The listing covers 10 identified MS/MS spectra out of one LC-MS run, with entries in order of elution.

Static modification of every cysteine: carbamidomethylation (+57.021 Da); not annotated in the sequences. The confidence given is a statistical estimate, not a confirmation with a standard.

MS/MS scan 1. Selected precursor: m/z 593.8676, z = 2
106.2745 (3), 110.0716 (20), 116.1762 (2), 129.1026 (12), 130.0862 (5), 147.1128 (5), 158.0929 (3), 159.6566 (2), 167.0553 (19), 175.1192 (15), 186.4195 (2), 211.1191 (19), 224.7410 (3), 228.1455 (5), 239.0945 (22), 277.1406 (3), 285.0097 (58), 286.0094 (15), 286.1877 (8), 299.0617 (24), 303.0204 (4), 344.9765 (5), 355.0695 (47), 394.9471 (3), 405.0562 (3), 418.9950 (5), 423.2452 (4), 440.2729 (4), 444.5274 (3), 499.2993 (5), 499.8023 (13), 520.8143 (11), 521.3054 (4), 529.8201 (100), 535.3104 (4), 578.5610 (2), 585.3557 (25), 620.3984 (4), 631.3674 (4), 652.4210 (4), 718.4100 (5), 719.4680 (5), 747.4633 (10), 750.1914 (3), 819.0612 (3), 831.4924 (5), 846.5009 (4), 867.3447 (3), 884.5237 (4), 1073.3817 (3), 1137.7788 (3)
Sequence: ARLGHLVHRK 99%
Chemical formula: C52H91N21O11
Fragment annotation: imm. H = 110.0716 | y1-H2O = 129.1026 | y1-NH3 = 130.0862 | y1 = 147.1128 | b2-NH3 = 211.1191 | b2 = 228.1455 | y2-NH3 = 286.1877 | y3-NH3 = 423.2452 | y3 = 440.2729 | b9(2+) = 520.8143 | b5 = 535.3104 | p-NH3(2+) = 585.3557 | b6-NH3 = 631.3674 | y5 = 652.4210 | a7 = 719.4680 | b7 = 747.4633 | y7 = 846.5009 | b8 = 884.5237

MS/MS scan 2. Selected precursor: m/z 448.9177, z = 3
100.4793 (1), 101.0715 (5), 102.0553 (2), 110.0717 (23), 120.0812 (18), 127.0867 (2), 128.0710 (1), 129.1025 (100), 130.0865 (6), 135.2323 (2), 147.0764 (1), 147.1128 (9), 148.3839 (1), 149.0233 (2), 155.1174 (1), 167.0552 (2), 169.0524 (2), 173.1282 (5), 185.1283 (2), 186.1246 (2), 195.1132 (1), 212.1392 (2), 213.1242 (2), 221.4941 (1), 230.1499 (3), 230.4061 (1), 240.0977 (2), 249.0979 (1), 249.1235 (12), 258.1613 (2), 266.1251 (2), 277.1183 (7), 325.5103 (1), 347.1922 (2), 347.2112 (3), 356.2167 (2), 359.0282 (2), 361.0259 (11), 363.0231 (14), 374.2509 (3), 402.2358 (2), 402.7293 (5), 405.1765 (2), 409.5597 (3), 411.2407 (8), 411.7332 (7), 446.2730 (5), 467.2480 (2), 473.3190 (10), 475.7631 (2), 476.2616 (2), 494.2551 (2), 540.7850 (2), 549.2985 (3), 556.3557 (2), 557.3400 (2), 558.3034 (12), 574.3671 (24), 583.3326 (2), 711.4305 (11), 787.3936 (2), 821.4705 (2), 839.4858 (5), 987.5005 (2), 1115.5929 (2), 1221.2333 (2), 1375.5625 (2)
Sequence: TKFEQHTVRAK 99%
Chemical formula: C59H97N19O17
Fragment annotation: imm. Q = 101.0715 | imm. E = 102.0553 | imm. H = 110.0717 | imm. F = 120.0812 | y1-H2O = 129.1025 | y1-NH3 = 130.0865 | y1 = 147.1128 | b2-H2O = 212.1392 | b2-NH3 = 213.1242 | b2 = 230.1499 | int(FE-CO) = 249.1235 | int(QH) = 266.1251 | int(FE) = 277.1183 | y6-H2O(2+) = 347.2112 | y6(2+) = 356.2167 | y3 = 374.2509 | int(FEQ) = 405.1765 | y7-H2O(2+) = 411.2407 | y7-NH3(2+) = 411.7332 | y4 = 473.3190 | y8-H2O(2+) = 475.7631 | y9-H2O(2+) = 549.2985 | y5-H2O = 556.3557 | y5-NH3 = 557.3400 | y9(2+) = 558.3034 | y5 = 574.3671 | y6 = 711.4305 | y7-H2O = 821.4705 | y7 = 839.4858 | y9 = 1115.5929

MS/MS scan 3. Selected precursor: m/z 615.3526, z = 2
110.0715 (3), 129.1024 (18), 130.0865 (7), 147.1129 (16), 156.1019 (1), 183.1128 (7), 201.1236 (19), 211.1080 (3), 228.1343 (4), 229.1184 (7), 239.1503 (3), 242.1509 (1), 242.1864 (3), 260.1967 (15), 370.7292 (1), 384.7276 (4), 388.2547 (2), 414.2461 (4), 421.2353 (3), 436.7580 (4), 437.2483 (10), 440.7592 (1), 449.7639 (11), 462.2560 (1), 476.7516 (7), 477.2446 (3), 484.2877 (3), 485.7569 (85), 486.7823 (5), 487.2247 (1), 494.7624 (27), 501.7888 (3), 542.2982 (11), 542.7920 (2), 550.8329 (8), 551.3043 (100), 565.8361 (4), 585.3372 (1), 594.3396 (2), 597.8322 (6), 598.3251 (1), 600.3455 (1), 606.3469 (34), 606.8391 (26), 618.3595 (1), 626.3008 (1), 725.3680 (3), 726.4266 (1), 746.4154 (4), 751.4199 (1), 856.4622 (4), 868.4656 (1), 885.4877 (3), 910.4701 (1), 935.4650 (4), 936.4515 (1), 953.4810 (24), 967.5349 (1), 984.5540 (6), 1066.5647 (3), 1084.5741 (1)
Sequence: EVVRQRSDLK 99%
Chemical formula: C51H92N18O17
Fragment annotation: y1-H2O = 129.1024 | y1-NH3 = 130.0865 | y1 = 147.1129 | a2 = 201.1236 | b2-H2O = 211.1080 | b2 = 229.1184 | y2-H2O = 242.1864 | y2 = 260.1967 | b6(2+) = 384.7276 | y4 = 462.2560 | b8-H2O(2+) = 476.7516 | b8-NH3(2+) = 477.2446 | b4 = 484.2877 | b8(2+) = 485.7569 | int(QRSD) = 487.2247 | b9(2+) = 542.2982 | y9(2+) = 550.8329 | b5-H2O = 594.3396 | y5-H2O = 600.3455 | p-H2O(2+) = 606.3469 | p-NH3(2+) = 606.8391 | y5 = 618.3595 | y6 = 746.4154 | b6-NH3 = 751.4199 | y7-NH3 = 885.4877 | b8-NH3 = 953.4810 | y8-NH3 = 984.5540 | b9-NH3 = 1066.5647

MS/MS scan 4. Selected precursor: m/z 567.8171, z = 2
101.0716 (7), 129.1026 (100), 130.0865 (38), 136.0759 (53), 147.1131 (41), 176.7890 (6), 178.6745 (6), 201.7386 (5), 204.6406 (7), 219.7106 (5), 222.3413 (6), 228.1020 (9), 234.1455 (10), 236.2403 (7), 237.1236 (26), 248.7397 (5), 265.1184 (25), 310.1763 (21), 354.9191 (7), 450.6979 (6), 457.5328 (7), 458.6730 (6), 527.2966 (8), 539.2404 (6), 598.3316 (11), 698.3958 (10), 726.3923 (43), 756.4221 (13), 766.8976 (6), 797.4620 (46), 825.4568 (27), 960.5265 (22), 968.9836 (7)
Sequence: RLQEAQVYK 99%
Chemical formula: C50H83N15O15
Fragment annotation: imm. Q = 101.0716 | y1-H2O = 129.1026 | y1-NH3 = 130.0865 | imm. Y = 136.0759 | y1 = 147.1131 | y2 = 310.1763 | b4 = 527.2966 | b5 = 598.3316 | a6 = 698.3958 | b6 = 726.3923 | a7 = 797.4620 | b7 = 825.4568 | y8-H2O = 960.5265

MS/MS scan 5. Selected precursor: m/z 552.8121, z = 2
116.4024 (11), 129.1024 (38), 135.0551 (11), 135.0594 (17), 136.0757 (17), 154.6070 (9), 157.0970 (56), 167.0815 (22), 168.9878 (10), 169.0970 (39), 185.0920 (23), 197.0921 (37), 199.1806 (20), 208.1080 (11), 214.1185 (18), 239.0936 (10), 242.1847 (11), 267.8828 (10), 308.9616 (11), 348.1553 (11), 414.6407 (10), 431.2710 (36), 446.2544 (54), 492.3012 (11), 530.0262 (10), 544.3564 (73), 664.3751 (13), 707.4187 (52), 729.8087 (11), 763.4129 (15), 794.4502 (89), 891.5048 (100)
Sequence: VNPSYIGRAK 99%
Chemical formula: C49H81N15O14
Fragment annotation: y1-H2O = 129.1024 | imm. Y = 136.0757 | int(PS-CO) = 157.0970 | int(PS-H2O) = 167.0815 | int(PS) = 185.0920 | b2-NH3 = 197.0921 | b2 = 214.1185 | int(PSY) = 348.1553 | y4 = 431.2710 | y8(2+) = 446.2544 | y5 = 544.3564 | y6 = 707.4187 | y7 = 794.4502 | y8 = 891.5048

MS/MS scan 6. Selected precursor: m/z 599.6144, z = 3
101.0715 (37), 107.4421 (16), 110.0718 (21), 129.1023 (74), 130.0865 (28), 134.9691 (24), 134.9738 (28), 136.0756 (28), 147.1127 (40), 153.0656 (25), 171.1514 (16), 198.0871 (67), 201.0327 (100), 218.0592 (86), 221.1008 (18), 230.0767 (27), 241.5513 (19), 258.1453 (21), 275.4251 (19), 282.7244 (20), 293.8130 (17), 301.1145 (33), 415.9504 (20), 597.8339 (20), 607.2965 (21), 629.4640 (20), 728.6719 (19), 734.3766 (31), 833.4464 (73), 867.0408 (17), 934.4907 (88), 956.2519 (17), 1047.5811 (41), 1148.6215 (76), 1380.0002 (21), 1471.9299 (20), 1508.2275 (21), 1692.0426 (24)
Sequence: GCADNMTLTVSRSEQK 90%
Chemical formula: C70H121N23O28S2
Fragment annotation: imm. Q = 101.0715 | y1-H2O = 129.1023 | y1-NH3 = 130.0865 | y1 = 147.1127 | b2 = 218.0592 | y2-NH3 = 258.1453 | int(ADN) = 301.1145 | y6 = 734.3766 | y7 = 833.4464 | y8 = 934.4907 | y9 = 1047.5811 | y10 = 1148.6215

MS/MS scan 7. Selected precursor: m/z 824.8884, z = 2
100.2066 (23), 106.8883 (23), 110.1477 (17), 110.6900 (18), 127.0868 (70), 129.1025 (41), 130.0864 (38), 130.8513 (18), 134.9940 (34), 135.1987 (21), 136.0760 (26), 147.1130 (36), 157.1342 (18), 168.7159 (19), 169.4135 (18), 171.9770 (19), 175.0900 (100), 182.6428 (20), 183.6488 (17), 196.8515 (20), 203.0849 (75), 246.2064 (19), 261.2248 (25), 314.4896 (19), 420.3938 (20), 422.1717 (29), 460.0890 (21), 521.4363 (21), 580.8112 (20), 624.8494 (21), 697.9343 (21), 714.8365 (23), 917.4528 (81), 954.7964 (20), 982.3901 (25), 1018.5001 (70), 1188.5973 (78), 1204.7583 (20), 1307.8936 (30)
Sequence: AMEEGLTPREICDK 90%
Chemical formula: C67H113N19O25S2
Fragment annotation: y1-H2O = 129.1025 | y1-NH3 = 130.0864 | y1 = 147.1130 | a2 = 175.0900 | b2 = 203.0849 | y3 = 422.1717 | y7 = 917.4528 | y8 = 1018.5001 | y10 = 1188.5973

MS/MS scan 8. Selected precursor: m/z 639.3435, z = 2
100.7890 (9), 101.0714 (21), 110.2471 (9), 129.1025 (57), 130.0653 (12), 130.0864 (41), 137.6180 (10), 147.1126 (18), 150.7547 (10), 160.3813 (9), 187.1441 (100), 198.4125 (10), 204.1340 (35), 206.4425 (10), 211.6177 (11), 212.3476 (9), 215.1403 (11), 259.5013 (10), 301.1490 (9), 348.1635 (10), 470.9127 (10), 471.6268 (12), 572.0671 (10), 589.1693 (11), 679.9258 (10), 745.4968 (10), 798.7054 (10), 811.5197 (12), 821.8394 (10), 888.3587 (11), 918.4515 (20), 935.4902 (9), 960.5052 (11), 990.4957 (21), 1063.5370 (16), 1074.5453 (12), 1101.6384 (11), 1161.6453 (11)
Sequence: TLQFRQWNGK 98%
Chemical formula: C58H88N18O15
Fragment annotation: imm. Q = 101.0714 | y1-H2O = 129.1025 | y1-NH3 = 130.0864 | y1 = 147.1126 | a2 = 187.1441 | y2 = 204.1340 | b2 = 215.1403 | y3-NH3 = 301.1490 | y7-NH3 = 918.4515 | y7 = 935.4902 | b7 = 960.5052 | y8 = 1063.5370 | b8 = 1074.5453

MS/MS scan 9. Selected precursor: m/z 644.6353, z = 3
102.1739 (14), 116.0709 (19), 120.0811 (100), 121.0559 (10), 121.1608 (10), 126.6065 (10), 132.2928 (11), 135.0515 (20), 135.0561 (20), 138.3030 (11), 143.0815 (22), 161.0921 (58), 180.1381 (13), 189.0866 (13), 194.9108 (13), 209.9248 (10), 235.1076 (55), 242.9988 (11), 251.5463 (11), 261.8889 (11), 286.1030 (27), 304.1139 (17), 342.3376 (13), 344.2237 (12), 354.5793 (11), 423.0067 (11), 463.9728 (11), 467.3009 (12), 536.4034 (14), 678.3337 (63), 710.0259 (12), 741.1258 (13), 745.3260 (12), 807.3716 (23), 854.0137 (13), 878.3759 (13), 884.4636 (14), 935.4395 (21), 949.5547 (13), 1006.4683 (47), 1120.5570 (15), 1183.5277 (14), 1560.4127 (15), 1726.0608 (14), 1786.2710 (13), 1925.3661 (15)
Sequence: TSDFNTFLAQEGCTRGK 90%
Chemical formula: C81H126N24O29S
Fragment annotation: imm. F = 120.0811 | a2 = 161.0921 | b2 = 189.0866 | b3-H2O = 286.1030 | b3 = 304.1139 | y6 = 678.3337 | y7 = 807.3716 | y8 = 935.4395 | y9 = 1006.4683

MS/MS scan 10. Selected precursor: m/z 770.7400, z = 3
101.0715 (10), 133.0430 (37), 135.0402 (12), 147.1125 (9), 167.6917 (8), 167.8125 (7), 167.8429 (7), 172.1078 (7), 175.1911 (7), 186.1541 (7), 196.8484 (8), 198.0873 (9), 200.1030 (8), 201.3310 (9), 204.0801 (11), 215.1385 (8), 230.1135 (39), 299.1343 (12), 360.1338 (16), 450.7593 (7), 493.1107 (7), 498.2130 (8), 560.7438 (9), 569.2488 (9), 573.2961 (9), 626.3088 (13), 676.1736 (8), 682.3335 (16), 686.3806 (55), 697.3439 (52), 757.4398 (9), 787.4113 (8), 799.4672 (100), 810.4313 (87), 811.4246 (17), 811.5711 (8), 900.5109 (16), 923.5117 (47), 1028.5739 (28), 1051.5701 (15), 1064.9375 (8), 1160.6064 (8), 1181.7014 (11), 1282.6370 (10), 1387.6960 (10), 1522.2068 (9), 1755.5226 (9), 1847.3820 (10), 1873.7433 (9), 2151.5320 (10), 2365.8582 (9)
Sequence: TVRDTLITQCAQILACYRK 99%
Chemical formula: C98H168N30O30S2
Fragment annotation: imm. Q = 101.0715 | imm. C(cam) = 133.0430 | y1 = 147.1125 | int(AQ-CO) = 172.1078 | int(AQ) = 200.1030 | int(TL) = 215.1385 | int(TQ) = 230.1135 | int(QCA) = 360.1338 | b8(2+) = 450.7593 | b5 = 573.2961 | y4 = 626.3088 | b6 = 686.3806 | y5 = 697.3439 | b7 = 799.4672 | y6 = 810.4313 | b8 = 900.5109 | y7 = 923.5117 | b9 = 1028.5739 | y8 = 1051.5701 | y10 = 1282.6370 | b12 = 1387.6960

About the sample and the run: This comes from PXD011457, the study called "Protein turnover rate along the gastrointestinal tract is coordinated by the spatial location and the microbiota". Species of origin: Mus musculus. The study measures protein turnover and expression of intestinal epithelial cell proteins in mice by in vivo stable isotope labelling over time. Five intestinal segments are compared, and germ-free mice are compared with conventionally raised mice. Experimental condition: fraction: SAX fraction pH 11. The protein sample was treated with trypsin for digestion. The technique used to fragment the peptides was HCD.